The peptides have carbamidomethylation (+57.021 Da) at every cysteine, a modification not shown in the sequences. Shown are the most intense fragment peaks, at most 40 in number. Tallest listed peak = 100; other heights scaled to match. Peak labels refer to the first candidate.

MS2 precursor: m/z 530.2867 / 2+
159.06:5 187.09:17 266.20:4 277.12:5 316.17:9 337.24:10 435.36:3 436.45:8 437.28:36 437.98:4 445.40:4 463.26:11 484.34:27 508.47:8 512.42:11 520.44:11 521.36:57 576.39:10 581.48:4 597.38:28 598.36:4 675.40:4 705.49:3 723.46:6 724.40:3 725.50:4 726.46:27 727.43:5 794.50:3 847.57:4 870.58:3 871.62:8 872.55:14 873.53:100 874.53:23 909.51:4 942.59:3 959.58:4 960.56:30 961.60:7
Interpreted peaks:
y2 +DK(+4.03) 266.20
y3 +A 337.24
y4 +F 484.34
y5 +L 597.38
y6 +E 726.46
y7 +F 873.53
y7^2 437.28
y8 +S 960.56
b2 +VS 187.09
b4 +FE 463.26
b5 +L 576.39
b6 +F 723.46
b7 +A 794.50
b8 +D 909.51
y8-18 942.59
b3-18 316.17
b4-18 445.40
b6-18 705.49
a2 159.06
a4 435.36
precursor-18^2 521.36
y5 M+1 598.36
b6 M+1 724.40
y6 M+1 727.43
y7 M+1 874.53
y8 M+1 961.60
ID: VSFELFADK(+4.03)
Chance of being right: 0.99
Other contenders: none
PTMs: a SILAC label on K9
Formula: C50H70[2H]4N10O15
Monoisotopic mass: 1058.5586 Da
Precursor mass error: +0.2 ppm
Matched intensity: 83%
Protein: Peptidyl-prolyl cis-trans isomerase A (PPIA, P62937)
Neutral mass: 1058.559 Da
Order not fixed by the main ion series: none

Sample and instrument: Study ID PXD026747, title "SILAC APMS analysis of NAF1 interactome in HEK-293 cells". The origin of the sample is Homo sapiens. SILAC (light/medium/heavy) GFP-Trap IP, SDS-PAGE, ten gel slices, in-gel trypsin digestion, nanoLC on LTQ Orbitrap Elite, CID in ion trap. Experimental condition: strain: Flp-In T-REx 293; material: cells; time: 3 h induction. The protease here was trypsin. Instrument for these spectra: LTQ Orbitrap Elite. The fragment scans are low resolution (about ±0.5 m/z).